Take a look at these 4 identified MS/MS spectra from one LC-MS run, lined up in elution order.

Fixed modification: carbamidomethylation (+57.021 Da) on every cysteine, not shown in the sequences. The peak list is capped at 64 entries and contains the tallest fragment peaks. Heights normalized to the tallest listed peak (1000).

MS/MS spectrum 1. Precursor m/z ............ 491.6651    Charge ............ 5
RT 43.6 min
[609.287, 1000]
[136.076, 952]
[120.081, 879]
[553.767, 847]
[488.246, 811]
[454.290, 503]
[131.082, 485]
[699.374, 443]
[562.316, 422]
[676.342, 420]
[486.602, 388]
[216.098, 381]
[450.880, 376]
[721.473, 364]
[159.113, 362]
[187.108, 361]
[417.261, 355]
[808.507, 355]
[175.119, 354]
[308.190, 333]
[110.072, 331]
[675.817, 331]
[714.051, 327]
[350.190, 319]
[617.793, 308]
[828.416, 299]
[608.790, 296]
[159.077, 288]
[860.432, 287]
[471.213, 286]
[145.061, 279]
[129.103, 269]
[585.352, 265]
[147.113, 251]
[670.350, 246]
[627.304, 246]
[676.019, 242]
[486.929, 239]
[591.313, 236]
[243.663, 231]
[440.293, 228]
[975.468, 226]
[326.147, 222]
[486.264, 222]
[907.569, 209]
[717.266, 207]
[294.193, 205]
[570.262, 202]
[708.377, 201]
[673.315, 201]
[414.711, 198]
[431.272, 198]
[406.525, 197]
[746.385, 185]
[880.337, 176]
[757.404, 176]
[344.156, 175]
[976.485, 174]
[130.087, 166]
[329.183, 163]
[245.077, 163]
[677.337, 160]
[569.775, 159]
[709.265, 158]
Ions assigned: 110.072 immonium H, 120.081 immonium F, 145.061 internal-SG, 159.113 a2, 175.119 y1, 187.108 b2, 216.098 internal-SQ, 326.147 internal-SQQ-H2O, 329.183 internal-SGAL, 344.156 internal-SQQ, 350.190 y5(2+), 414.711 y6(2+), 431.272 y3, 454.290 b9(2+), 488.246 y7(2+), 553.767 y8(2+), 562.316 y4, 608.790 y9-H2O(2+), 609.287 y9-NH3(2+), 617.793 y9(2+), 673.315 y10-NH3(2+), 676.019 y16(3+), 699.374 y5, 828.416 y6, 907.569 b9
Proposed peptides:
#1 VSGALIRPLPSQQMFEHMQKR via the M+1 peak	0.90
Theoretical neutral mass: 2452.2831 Da

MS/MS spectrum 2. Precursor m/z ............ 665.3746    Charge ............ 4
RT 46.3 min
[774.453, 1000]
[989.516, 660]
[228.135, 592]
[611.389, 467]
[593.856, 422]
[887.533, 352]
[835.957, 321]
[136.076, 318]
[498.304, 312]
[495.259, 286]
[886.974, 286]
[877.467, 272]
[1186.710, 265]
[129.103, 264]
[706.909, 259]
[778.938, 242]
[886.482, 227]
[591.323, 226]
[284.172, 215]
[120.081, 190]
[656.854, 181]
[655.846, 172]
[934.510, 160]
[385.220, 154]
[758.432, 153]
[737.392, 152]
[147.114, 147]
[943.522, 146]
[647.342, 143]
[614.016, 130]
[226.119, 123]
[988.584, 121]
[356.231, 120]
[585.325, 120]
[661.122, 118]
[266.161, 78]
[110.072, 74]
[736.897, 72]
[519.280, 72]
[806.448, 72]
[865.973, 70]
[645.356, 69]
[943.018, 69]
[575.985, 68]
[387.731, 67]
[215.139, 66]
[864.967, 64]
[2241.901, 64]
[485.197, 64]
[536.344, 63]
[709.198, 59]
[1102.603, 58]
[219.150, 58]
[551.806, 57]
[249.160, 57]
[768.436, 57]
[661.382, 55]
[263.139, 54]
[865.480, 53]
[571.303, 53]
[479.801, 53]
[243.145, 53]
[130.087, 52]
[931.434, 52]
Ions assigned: 110.072 immonium H, 129.103 y1-H2O, 130.087 y1-NH3, 136.076 immonium Y, 147.114 y1, 215.139 internal-TL, 226.119 b2-NH3, 243.145 b2, 266.161 y2-H2O, 284.172 y2, 356.231 b3, 385.220 y3, 387.731 y6(2+), 479.801 b8(2+), 485.197 internal-PESGN, 498.304 y4, 536.344 b9(2+), 591.323 b16(3+), 593.856 b10(2+), 611.389 y5, 661.122 parent-NH3(4+), 706.909 b12(2+), 736.897 y13(2+), 774.453 y6, 778.938 b14(2+), 835.957 b15(2+), 877.467 b16-H2O(2+), 886.482 b16(2+), 887.533 y7, 934.510 b17-NH3(2+), 943.018 b17(2+), 943.522 b17(2+) M+1, 988.584 y8, 1186.710 b10
Proposed peptides:
#1 NKIHRLPVIDPESGNTLYILTHK	0.99
Theoretical neutral mass: 2657.4653 Da | Precursor error: +1.5 ppm

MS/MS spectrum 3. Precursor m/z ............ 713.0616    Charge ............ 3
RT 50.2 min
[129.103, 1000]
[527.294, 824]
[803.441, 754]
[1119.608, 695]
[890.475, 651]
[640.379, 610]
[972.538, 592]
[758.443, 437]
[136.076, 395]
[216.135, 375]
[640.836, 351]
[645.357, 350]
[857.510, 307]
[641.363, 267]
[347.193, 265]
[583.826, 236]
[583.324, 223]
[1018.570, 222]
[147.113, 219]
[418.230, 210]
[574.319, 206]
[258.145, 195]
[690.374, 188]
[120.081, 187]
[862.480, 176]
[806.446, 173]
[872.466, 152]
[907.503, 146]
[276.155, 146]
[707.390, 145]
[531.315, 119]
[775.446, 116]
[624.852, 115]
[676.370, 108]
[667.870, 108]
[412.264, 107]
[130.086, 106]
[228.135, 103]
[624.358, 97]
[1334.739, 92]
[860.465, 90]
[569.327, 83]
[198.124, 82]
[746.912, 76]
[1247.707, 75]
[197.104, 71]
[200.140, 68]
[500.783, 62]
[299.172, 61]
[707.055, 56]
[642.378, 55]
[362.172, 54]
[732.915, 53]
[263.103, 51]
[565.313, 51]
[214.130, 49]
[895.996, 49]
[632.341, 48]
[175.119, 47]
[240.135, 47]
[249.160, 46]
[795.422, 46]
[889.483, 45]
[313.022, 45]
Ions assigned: 120.081 immonium F, 129.103 y1-H2O, 130.086 y1-NH3, 136.076 immonium Y, 147.113 y1, 197.104 b2-NH3, 198.124 b4-NH3(2+), 200.140 internal-IN-CO, 214.130 b2, 216.135 internal-SK, 228.135 internal-IN, 258.145 y2-H2O, 263.103 internal-FD, 276.155 y2, 299.172 internal-NLA, 347.193 y3, 362.172 internal-FDV, 412.264 b4, 418.230 y4, 500.783 b9-H2O(2+), 527.294 b5, 531.315 y5, 574.319 b10-H2O(2+), 583.324 b10(2+), 583.826 b10(2+) M+1, 624.358 y11(2+), 640.379 b6, 640.836 b11(2+), 645.357 y6, 667.870 y12(2+), 690.374 b12(2+), 707.055 parent-H2O(3+), 707.390 parent-NH3(3+), 746.912 b13(2+), 758.443 y7, 775.446 a7, 795.422 b14-NH3(2+), 803.441 b7, 857.510 y8, 862.480 a8, 872.466 b8-H2O, 890.475 b8, 895.996 b16(2+), 972.538 y9, 1018.570 b9, 1119.608 y10, 1247.707 y11, 1334.739 y12
Proposed peptides:
#1 GRVVDIYSKFDVINLAAEK	0.99
Theoretical neutral mass: 2136.1579 Da | Precursor error: +2.4 ppm

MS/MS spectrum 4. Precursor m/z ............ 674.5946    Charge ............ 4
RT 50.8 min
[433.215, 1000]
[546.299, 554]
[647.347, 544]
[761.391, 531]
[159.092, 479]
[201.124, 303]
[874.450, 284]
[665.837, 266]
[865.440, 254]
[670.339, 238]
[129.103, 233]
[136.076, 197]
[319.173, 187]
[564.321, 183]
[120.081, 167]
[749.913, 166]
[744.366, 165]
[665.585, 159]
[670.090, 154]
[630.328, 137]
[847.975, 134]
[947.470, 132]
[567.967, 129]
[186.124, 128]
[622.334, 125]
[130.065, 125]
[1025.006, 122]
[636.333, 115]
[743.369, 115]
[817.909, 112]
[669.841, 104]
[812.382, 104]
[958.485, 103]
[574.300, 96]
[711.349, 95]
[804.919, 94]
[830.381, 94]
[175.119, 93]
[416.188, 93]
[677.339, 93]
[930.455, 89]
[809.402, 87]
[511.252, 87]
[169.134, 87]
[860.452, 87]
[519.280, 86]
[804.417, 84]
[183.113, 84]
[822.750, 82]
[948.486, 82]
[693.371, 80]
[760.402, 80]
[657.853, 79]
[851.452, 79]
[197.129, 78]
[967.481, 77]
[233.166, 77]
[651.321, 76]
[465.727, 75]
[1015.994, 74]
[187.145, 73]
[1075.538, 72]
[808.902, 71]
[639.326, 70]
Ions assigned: 136.076 immonium Y, 159.092 immonium W, 175.119 y1, 186.124 internal-GK, 201.124 a2, 319.173 y3, 416.188 y4-NH3, 433.215 y4, 465.727 y8-NH3(2+), 511.252 b5-H2O, 546.299 y5, 622.334 y15(3+), 647.347 y6, 669.841 parent-H2O(4+), 670.090 parent-NH3(4+), 670.339 parent-NH3(4+) M+1, 744.366 y7-NH3, 761.391 y7, 804.417 y13(2+), 804.919 y13(2+) M+1, 808.902 b14-H2O(2+), 809.402 b14-H2O(2+) M+1, 812.382 b8-H2O, 817.909 b14(2+), 822.750 y21(3+), 865.440 b15-H2O(2+), 874.450 b15(2+), 947.470 y8, 958.485 b16-H2O(2+), 967.481 b16(2+), 1015.994 b17-NH3(2+), 1025.006 y17-H2O(2+)
Proposed peptides:
#1 EVGKDVSDEKLRDYIWNTLNSGR via the M+1 peak	0.90
Theoretical neutral mass: 2693.3409 Da

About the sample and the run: This one is from Homo sapiens. Protein digestion was performed with trypsin. Method used for fragmentation: HCD.